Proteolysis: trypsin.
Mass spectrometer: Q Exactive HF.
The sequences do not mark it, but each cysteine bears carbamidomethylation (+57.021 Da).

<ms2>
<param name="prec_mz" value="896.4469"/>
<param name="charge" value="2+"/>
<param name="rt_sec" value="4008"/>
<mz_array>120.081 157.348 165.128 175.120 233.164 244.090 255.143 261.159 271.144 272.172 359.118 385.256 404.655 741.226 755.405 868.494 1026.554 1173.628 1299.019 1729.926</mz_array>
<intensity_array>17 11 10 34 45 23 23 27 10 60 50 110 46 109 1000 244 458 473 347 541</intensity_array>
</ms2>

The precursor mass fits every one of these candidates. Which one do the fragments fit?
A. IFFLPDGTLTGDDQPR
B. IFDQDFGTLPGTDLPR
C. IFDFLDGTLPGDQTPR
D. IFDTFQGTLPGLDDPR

IFDQDFGTLPGTDLPR, option B.

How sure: 0.99
Peak annotations:
y(7)	755.41
y(11)	1173.63
y(10)	1026.55
y(8)	868.49
y(3)	385.26
y(2)	272.17
DQD internal	359.12
a(2)	233.16
y(1)	175.12
b(2)	261.16
y(2)-17	255.14
imm(F)	120.08